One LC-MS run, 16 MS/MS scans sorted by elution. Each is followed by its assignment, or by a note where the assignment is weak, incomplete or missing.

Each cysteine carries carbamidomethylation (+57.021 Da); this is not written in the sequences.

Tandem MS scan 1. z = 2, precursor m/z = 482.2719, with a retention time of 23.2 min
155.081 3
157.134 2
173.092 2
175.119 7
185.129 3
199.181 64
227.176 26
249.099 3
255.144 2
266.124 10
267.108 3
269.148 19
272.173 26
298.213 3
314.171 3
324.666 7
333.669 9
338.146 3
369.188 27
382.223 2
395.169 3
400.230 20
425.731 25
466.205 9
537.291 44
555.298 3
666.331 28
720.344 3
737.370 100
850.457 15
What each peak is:
y1+ +R 175.119
y2+ +P 272.173
y3+ +Q 400.230
y4+ +H 537.291
y4++ 269.148
y5+ +E 666.331
y5++ 333.669
y6+ +A 737.370
y6++ 369.188
y7+ +L 850.457
y7++ 425.731
b2+ +LL 227.176
b3+ +A 298.213
y2-NH3+ 255.144
y3-H2O+ 382.223
y5-H2O++ 324.666
y6-NH3+ 720.344
a2+ 199.181
LA-CO internal 157.134
LA internal 185.129
EH-H2O internal 249.099
HQ internal 266.124
EH internal 267.108
LAE internal 314.171
AEH internal 338.146
EHQ internal 395.169
AEHQ internal 466.205
Possible identities:
1) LLAEHQPR | 0.99
Formula: C42H70N14O12 | Calculated monoisotopic mass: 962.5298 Da | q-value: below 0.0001

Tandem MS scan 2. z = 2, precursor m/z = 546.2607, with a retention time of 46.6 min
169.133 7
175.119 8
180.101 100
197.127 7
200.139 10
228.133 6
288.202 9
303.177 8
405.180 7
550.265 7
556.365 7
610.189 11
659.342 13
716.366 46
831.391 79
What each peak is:
y1+ +R 175.119
y3+ +AG 303.177
y6+ +LNE 659.342
y7+ +G 716.366
y8+ +D 831.391
b2-CH4SO+ 197.127
LN-CO internal 200.139
LN internal 228.133
Possible identities:
1) LM[Oxidation]DGLNEAGR | 0.99
Formula: C43H74N14O17S | Calculated monoisotopic mass: 1090.5077 Da | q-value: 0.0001

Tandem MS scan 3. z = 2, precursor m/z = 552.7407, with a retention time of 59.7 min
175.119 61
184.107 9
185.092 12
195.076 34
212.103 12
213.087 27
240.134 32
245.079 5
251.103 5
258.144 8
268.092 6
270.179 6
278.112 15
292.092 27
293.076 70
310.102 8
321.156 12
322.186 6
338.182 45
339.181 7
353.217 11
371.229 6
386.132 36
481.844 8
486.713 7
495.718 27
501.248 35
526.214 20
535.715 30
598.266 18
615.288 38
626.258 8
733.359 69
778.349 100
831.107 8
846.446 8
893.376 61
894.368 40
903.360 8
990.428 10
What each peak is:
y1+ +R 175.119
y2+ +Y 338.182
y3+ +Y 501.248
y4+ +N 615.288
y5+ +Y 778.349
y6+ +D 893.376
y7+ +P 990.428
y7++ 495.718
b2+ +NP 212.103
y2-NH3+ 321.156
y4-NH3+ 598.266
y7-H2O++ 486.713
b2-NH3+ 195.076
b3-NH3+ 310.102
a2+ 184.107
PD-CO internal 185.092
PD internal 213.087
YN internal 278.112
Possible identities:
1) NPDYNYYR | 0.99
Formula: C50H65N13O16 | Calculated monoisotopic mass: 1103.4672 Da | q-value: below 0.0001

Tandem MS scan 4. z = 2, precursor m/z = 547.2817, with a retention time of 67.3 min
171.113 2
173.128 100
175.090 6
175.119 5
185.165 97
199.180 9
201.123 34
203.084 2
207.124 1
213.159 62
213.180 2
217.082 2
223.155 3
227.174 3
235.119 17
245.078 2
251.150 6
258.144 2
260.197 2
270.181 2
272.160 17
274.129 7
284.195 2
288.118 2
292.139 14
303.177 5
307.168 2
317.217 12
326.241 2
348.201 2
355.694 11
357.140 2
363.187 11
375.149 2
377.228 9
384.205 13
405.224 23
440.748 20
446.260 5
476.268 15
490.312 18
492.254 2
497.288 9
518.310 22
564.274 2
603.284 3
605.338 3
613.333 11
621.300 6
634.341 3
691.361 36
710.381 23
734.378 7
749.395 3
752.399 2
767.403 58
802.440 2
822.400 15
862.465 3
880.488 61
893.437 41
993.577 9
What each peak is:
y2+ +LK 260.197
y3+ +G 317.217
y4+ +E 446.260
y6+ +ST 634.341
y7+ +G 691.361
y8+ +M 822.400
y9+ +A 893.437
b2+ +SI 201.123
b3+ +A 272.160
a2+ 173.128
TEG internal 288.118
GSTE internal 375.149
Possible identities:
1) SIAMGSTEGLK | 0.99
Formula: C45H80N12O17S | Calculated monoisotopic mass: 1092.5485 Da | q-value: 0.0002
Probable co-eluting peptide: VLLGPHISEK, charge 2, m/z 546.82; its peaks: b2+ 213.159, b3+ 326.241, y3+ 363.187, y4+ 476.268, y5+ 613.333, y6+ 710.381, y7+ 767.403, y8+ 880.488, y9+ 993.577

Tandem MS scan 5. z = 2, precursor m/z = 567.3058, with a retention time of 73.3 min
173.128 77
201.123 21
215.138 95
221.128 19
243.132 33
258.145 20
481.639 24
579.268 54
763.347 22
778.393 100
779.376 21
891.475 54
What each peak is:
y7+ 778.393
y8+ +L 891.475
b2+ +EL 243.132
a2+ 215.138
LS-CO internal 173.128
LS internal 201.123
Possible identities:
1) ELLSEQSSLK | 0.60
2) something unlisted | 0.40

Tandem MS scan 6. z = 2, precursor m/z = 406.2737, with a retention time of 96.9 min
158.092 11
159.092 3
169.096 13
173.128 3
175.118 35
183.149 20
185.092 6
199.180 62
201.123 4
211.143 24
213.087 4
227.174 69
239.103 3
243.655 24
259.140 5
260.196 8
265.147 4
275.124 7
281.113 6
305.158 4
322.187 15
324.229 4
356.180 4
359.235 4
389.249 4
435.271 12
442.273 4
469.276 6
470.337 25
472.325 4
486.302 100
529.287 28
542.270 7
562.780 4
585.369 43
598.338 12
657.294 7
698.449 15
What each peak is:
y1+ +R 175.118
y3+ +LT 389.249
y4+ +P 486.302
y4++ 243.655
y5+ +V 585.369
y6+ +L 698.449
b2+ +LL 227.174
y1-NH3+ 158.092
y2-NH3+ 259.140
y4-NH3+ 469.276
a2+ 199.180
PL-CO internal 183.149
PL internal 211.143
Possible identities:
1) LLVPLTR | 0.99
Formula: C38H70N10O9 | Calculated monoisotopic mass: 810.5327 Da | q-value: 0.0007

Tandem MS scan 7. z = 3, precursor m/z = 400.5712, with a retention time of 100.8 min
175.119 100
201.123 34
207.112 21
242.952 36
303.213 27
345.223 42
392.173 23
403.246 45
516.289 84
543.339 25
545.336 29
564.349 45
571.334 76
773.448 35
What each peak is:
y1+ +R 175.119
y4+ +NIN 516.289
b3+ +RVF 403.246
b5+ +PA 571.334
a5+ 543.339
Possible identities:
1) RVFPAININR | 0.90
Formula: C54H90N18O13 | Calculated monoisotopic mass: 1198.6935 Da | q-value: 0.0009

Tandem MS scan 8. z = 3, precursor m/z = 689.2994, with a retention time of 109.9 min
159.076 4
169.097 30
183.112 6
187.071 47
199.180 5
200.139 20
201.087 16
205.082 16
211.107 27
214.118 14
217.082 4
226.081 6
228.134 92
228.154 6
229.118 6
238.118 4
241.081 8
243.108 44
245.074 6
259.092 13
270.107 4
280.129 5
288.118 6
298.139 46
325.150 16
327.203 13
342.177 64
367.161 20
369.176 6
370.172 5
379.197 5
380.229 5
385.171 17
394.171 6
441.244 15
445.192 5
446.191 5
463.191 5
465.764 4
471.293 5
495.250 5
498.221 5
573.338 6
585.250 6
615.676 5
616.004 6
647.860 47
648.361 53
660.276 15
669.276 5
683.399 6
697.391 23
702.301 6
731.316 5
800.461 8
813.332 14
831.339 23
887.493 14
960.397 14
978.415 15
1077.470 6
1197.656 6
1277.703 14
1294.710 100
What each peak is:
y2+ +EG 205.082
y7+ 660.276
y8+ +A 731.316
b8+ 702.301
b9+ +E 831.339
b10+ +F 978.415
b11+ +V 1077.470
y2-H2O+ 187.071
b6-H2O+ 498.221
b9-H2O+ 813.332
b10-H2O+ 960.397
Possible identities:
1) QGAATSADEFVEEAPAESAEG | 0.90
Formula: C85H128N22O38 | Calculated monoisotopic mass: 2064.8760 Da | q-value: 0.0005

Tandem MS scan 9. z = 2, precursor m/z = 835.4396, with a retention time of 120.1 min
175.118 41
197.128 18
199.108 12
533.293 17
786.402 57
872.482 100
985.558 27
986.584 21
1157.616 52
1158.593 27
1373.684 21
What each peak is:
y1+ +R 175.118
y8+ 872.482
y9+ +L 985.558
y11+ +GD 1157.616
b2+ +VP 197.128
PT internal 199.108
Possible identities:
1) VPTSQGDLPASELLSR | 0.90
Formula: C71H120N20O26 | Calculated monoisotopic mass: 1668.8683 Da | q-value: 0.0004

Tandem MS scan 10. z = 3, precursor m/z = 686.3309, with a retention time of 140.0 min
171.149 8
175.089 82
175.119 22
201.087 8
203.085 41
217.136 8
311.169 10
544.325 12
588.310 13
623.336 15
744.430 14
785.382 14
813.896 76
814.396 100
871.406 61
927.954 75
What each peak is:
y1+ +R 175.119
y5+ 623.336
y14++ 785.382
y15++ +G 813.896
y16++ +D 871.406
y17++ +L 927.954
b2+ +AM 203.085
a2+ 175.089
y15++ isotope 814.396
Possible identities:
1) AMLDGSGDREISTTMAFVR | 0.90
Formula: C85H141N25O30S2 | Calculated monoisotopic mass: 2055.9718 Da | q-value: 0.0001

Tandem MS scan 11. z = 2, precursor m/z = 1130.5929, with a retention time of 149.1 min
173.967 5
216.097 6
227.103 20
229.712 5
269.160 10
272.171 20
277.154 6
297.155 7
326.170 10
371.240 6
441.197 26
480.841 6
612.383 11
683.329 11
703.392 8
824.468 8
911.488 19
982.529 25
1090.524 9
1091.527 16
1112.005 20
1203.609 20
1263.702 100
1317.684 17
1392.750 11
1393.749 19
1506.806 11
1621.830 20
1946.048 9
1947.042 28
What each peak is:
y2+ +PR 272.171
y3+ +V 371.240
y6+ +AAV 612.383
y8+ +PD 824.468
y9+ +S 911.488
y10+ +A 982.529
y13+ +PAL 1263.702
y14+ +E 1392.750
b3+ +GAS 216.097
b4-H2O+ 297.155
PE internal 227.103
VPE internal 326.170
PEVD internal 441.197
PEVDLE internal 683.329
y14+ isotope 1393.749
Possible identities:
1) GASVPEVDLEPALASPDAAVVPR | 0.90
Formula: C99H162N26O34 | Calculated monoisotopic mass: 2259.1747 Da | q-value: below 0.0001

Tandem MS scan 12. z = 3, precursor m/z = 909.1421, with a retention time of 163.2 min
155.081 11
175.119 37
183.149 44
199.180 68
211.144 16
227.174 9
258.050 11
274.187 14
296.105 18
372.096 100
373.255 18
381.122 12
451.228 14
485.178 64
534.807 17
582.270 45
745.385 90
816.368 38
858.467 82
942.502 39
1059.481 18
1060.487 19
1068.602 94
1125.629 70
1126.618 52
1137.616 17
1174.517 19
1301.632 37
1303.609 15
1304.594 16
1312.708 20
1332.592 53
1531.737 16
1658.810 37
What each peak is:
y1+ +R 175.119
y2+ +V 274.187
y3+ +V 373.255
y6+ +EQD 745.385
y7+ +I 858.467
y9+ +PI 1068.602
y9++ 534.807
y10+ +G 1125.629
b2+ +LI 227.174
b9+ 942.502
b12+ +TEE 1301.632
a2+ 199.180
GP internal 155.081
PI-CO internal 183.149
PI internal 211.144
Possible identities:
1) LIGATSHYVTEELDAGPIIEQDVVR | 0.90
Formula: C120H193N31O41 | Calculated monoisotopic mass: 2724.3970 Da | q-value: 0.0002

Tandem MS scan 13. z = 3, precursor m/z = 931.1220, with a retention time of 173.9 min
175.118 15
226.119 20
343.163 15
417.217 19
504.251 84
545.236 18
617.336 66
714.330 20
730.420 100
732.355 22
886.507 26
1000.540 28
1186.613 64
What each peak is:
y1+ +R 175.118
y4+ +GGQ 417.217
y5+ +S 504.251
y6+ +L 617.336
y7+ +L 730.420
y9+ +GV 886.507
y10+ +N 1000.540
y12+ +GE 1186.613
b6+ 732.355
PQ internal 226.119
IDN internal 343.163
PQGFD internal 545.236
Possible identities:
1) EFIDNLPQGFDTEVGENGVLLSGGQR | 0.90
Formula: C121H187N33O43 | Calculated monoisotopic mass: 2790.3461 Da | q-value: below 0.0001

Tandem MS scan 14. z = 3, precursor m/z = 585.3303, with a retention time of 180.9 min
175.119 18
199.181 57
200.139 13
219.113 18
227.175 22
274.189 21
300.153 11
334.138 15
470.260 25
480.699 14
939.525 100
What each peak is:
y1+ +R 175.119
y8+ 939.525
y8++ 470.260
b2+ +LL 227.175
a2+ 199.181
AF internal 219.113
LAD internal 300.153
DAF internal 334.138
Possible identities:
1) LLADAFALPAFQHLAR | 0.60
2) something unlisted | 0.40

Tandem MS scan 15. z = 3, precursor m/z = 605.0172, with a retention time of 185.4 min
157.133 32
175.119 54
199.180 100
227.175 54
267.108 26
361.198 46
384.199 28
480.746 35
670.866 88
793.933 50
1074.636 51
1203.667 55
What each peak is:
y10+ 1203.667
y11++ +H 670.866
y13++ +FV 793.933
b2+ +IL 227.175
a2+ 199.180
HE internal 267.108
FVH internal 384.199
Possible identities:
1) ILFVHESVLRPFLDK | 0.90
Formula: C87H137N21O21 | Calculated monoisotopic mass: 1812.0298 Da | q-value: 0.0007

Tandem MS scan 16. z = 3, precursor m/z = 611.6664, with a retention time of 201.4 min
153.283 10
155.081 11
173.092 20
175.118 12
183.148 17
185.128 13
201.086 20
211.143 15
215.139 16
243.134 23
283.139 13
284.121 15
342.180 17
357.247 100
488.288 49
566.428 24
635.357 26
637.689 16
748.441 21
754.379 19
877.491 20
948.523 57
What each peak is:
y3+ +PIK 357.247
y4+ +M 488.288
y5+ +F 635.357
y6+ +L 748.441
y7+ +E 877.491
y8+ +A 948.523
b3-H2O+ 283.139
b3-NH3+ 284.121
b8-H2O+ 754.379
AT-H2O internal 155.081
AT internal 173.092
PI-CO internal 183.148
LA internal 185.128
AE internal 201.086
PI internal 211.143
LT internal 215.139
EL internal 243.134
Possible identities:
1) QATAELTGLAELFMPIK | 0.90
Formula: C83H137N19O25S | Calculated monoisotopic mass: 1831.9754 Da | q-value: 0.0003

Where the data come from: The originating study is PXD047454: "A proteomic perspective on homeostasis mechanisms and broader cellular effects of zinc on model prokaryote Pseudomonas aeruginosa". The sample was obtained from Pseudomonas aeruginosa PAO1. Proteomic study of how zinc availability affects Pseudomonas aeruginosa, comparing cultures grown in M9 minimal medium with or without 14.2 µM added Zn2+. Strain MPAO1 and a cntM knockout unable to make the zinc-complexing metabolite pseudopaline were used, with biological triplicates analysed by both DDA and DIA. Conditions of this sample: material: cells; medium: M9 minimal medium; time: 16 h (mid-log phase). The protein sample was treated with trypsin for digestion. The measurements were made on Q Exactive.